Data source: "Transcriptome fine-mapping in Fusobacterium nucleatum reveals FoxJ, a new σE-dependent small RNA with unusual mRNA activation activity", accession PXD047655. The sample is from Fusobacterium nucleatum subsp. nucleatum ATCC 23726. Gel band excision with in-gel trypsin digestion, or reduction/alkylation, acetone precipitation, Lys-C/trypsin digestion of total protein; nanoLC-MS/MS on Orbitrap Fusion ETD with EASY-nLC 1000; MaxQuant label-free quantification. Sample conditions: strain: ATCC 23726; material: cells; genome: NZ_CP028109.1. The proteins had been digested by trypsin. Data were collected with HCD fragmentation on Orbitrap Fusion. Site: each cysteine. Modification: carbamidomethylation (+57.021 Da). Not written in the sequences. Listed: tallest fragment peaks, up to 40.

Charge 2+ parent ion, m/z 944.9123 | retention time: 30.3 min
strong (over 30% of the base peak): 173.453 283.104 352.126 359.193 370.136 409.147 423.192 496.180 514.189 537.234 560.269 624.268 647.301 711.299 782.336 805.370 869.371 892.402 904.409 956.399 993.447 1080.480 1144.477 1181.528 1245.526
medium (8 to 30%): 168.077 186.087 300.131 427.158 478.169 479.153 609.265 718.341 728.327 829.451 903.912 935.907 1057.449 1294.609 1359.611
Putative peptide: QGNSGSITSTSSASSNM(ox)EK
Match confidence: firm, 99%
Monoisotopic mass: 1887.8116 Da; Precursor error: -0.8 ppm; Share of listed intensity explained: 73%; Cleavages seen: 12 of 18; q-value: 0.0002; Protein: Complement resistance protein TraT (HMPREF0397_0203, D5RAG8); Location: 186-204; Protein's organism: Fusobacterium nucleatum; Measured neutral mass: 1887.810 Da
Fragment matches: b2-H2O at 168.077; b2 at 186.087; b3-NH3 at 283.104; b3 at 300.131; y3-CH4SO at 359.193; b4-NH3 at 370.136; y3 at 423.192; b5-NH3 at 427.158; b6-NH3 at 514.189; y4 at 537.234; y5-CH4SO at 560.269; y5 at 624.268; y6-CH4SO at 647.301; y6 at 711.299; y7-CH4SO at 718.341; b8-NH3 at 728.327; y7 at 782.336; y8-CH4SO at 805.370; y8 at 869.371; y9-CH4SO at 892.402; parent-H2O++ at 935.907; y9 at 956.399; y10-CH4SO at 993.447; y10 at 1057.449; y11-CH4SO at 1080.480; y11 at 1144.477; y12-CH4SO at 1181.528; y12 at 1245.526; y13-CH4SO at 1294.609